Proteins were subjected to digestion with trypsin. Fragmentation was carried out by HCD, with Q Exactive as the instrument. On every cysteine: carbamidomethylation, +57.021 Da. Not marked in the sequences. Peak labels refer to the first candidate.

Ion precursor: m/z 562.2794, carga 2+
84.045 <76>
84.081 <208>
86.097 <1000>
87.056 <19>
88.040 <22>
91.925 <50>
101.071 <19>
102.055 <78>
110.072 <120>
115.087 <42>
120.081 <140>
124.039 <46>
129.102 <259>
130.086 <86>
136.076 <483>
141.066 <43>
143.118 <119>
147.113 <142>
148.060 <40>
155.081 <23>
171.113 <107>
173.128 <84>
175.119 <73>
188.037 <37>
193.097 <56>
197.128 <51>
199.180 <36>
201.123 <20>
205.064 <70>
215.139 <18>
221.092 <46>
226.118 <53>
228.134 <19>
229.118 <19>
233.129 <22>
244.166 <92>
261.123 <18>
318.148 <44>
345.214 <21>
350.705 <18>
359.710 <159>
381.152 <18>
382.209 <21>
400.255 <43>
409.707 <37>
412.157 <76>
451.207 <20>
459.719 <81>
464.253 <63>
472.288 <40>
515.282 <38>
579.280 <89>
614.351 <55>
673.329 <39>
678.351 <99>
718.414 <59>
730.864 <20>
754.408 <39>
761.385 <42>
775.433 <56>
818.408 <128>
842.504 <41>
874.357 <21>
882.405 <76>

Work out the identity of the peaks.
imm(L/I) 86.097, y1-H2O 129.102, imm(K-NH3) 84.081, y1 147.113, y8-CH4SO 818.408, y6 678.351, y5 579.280, y1-NH3 130.086, y8 882.405, y4 464.253, y6-CH4SO 614.351, LGM[+15.9949] internal 318.148, y4-CH4SO 400.255, y7-CH4SO 761.385, y5-CH4SO 515.282, imm(D) 88.040, b5-CH4SO 382.209, a2 101.071, GLG internal 228.134

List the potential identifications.
AGLGM[+15.9949]VDGM[+15.9949]LK
Est. probability: 0.99

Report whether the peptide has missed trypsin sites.
No site was missed.

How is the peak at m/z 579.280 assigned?
The signal at m/z 579.280 is annotated y5: the last 5 residues (DGMLK), charge 1+.

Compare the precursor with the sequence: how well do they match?
Expected m/z 562.2779; deviation +2.6 ppm.